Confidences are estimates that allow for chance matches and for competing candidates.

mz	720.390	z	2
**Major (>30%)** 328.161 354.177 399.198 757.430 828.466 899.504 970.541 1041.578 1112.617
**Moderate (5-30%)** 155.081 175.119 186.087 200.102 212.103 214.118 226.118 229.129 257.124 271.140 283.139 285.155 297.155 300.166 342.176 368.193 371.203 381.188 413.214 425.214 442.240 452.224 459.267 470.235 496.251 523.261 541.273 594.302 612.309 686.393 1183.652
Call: GAGAAAAAAAANLNAVR
Confidence: 0.99
Mods: none
Calculated mass: 1438.7641 Da
Backbone bonds with an ion: 11 of 16
Protein match: Mitotic-spindle organizing protein 1 (MZT1, Q08AG7)
Location: 6-22
Order taken from the database: G1-G3, N12-L13, N14-V16
Peak annotations: {"175.119": "y1", "186.087": "b3", "200.102": "AGA internal", "214.118": "AAA internal", "229.129": "a4", "257.124": "b4", "271.140": "AGAA internal", "285.155": "NAV internal", "300.166": "a5", "328.161": "b5", "342.176": "NLN internal", "371.203": "a6", "381.188": "b6-H2O", "399.198": "b6", "413.214": "ANLN internal", "442.240": "y4-NH3", "452.224": "b7-H2O", "459.267": "y4", "470.235": "b7", "523.261": "b8-H2O", "541.273": "b8", "594.302": "b9-H2O", "612.309": "b9", "686.393": "y6", "757.430": "y7", "828.466": "y8", "899.504": "y9", "970.541": "y10", "1041.578": "y11", "1112.617": "y12", "1183.652": "y13"}

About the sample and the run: The sample comes from Homo sapiens. Ion dissociation was performed by HCD.